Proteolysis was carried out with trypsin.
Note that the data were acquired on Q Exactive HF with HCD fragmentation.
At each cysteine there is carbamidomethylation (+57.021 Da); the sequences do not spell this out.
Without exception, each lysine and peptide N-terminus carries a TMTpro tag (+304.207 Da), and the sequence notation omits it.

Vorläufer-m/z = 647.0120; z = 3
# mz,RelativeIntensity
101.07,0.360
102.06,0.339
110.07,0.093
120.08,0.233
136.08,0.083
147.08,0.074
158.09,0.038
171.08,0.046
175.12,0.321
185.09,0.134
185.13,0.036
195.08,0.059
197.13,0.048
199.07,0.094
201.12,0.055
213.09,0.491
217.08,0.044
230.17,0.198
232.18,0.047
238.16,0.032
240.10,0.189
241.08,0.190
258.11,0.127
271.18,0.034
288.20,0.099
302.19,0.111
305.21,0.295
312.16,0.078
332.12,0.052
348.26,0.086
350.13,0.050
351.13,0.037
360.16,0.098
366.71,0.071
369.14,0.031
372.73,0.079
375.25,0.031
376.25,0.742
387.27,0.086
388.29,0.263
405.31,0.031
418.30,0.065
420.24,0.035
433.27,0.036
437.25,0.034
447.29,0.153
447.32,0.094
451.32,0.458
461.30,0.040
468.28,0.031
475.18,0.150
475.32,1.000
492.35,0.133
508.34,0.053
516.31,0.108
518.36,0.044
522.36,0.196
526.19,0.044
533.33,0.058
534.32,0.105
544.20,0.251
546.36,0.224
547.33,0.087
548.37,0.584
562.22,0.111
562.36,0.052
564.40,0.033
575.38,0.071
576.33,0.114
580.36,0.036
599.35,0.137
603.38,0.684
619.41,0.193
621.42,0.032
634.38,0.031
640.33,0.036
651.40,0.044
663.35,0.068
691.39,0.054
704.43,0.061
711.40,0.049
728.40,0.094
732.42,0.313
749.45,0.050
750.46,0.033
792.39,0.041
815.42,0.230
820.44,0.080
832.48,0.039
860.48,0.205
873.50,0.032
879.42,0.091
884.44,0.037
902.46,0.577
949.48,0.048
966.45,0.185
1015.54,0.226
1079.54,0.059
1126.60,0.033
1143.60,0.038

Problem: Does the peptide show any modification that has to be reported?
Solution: Yes, oxidation on M10.

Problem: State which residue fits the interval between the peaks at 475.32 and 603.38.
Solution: It works out to 128.06, which fits glutamine (Q) (residue mass 128.06).

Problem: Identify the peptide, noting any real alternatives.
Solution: AVQEQLSSEM[Oxidation]EVLR (prob. 0.99)

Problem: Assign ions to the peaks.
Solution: 475.32 = b(2), 376.25 = b(1), 603.38 = b(3), 902.46 = y(8)-CH4SO, 101.07 = immonium Q, 102.06 = immonium E, 175.12 = y(1), 732.42 = b(4), 305.21 = intact tag, 815.42 = y(7)-CH4SO, 1015.54 = y(9)-CH4SO, 860.48 = b(5), 966.45 = y(8), 599.35 = y(5)-CH4SO, 516.31 = y(4), 288.20 = y(2), 728.40 = y(6)-CH4SO, 447.32 = a(2), 879.42 = y(7), 387.27 = y(3), 348.26 = a(1), 575.38 = a(3), 663.35 = y(5), 704.43 = a(4), 1079.54 = y(9), 792.39 = y(6), 832.48 = a(5), 1143.60 = y(10)-CH4SO, 158.09 = y(1)-NH3, 271.18 = y(2)-NH3

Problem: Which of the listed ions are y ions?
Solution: y1, y2, y3, y4, y5, y6, y7, y8 and y9.

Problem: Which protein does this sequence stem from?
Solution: Guanylate-binding family protein (GBPL3, F4KG14), residues 609 to 622; it is shared, with other genes numbering 2.

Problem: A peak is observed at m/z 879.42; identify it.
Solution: m/z 879.42, ion y(7), the last 7 residues (SEMEVLR), charge 1+.

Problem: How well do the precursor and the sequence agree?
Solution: Against the calculated m/z of 647.0090, the error is +4.6 ppm.